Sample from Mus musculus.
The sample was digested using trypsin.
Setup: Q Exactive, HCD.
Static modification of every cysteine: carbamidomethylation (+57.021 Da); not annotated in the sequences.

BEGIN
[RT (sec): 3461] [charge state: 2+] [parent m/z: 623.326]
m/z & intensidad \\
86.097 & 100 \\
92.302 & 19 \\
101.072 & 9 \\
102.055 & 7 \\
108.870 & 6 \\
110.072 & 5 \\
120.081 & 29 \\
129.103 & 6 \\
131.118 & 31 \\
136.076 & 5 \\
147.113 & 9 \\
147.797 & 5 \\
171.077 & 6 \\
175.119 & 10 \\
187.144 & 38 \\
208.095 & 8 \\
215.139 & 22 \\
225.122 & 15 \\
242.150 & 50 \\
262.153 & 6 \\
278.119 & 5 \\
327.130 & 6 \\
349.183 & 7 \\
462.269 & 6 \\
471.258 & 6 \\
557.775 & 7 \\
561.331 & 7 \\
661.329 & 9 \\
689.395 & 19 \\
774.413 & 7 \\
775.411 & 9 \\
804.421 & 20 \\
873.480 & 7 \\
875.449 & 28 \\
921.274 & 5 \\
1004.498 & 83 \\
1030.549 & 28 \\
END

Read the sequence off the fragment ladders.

Charge 2+ and m/z 623.326 put the neutral mass of the precursor at 1244.637 Da.

The y-ion series, read from the C-terminus, with a start of 19.018 (water plus a proton):
y1 175.119: +156.101 = R
y2 262.153: +87.034 = S
y3 349.183: +87.030 = S
y4 462.269: +113.086 = L/I
y5 561.331: +99.062 = V
y6 689.395: +128.064 = Q
y7 804.421: +115.026 = D
y8 875.449: +71.028 = A
y9 1004.498: +129.049 = E
From the last y ion to the intact peptide (MH+): 241.15 = a mass that would fit L/I + Q

Together the steps give {241.15}EADQVLSSR, with each open stretch written as its mass. L stands for leucine or isoleucine, which have the same mass.

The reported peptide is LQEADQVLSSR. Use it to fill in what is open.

- LQ: calculated 241.143, observed 241.15
Whole peptide: calculated 1244.636 Da, measured 1244.637.

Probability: 0.99
Fragment annotation: 86.097 immonium L/I | 1004.498 y9 | 242.150 b2 | 875.449 y8 | 804.421 y7 | 689.395 y6 | 225.122 b2-NH3 | 175.119 y1 | 101.072 immonium Q | 561.331 y5 | 349.183 y3 | 557.775 y10-H2O++ | 102.055 immonium E | 262.153 y2 | 462.269 y4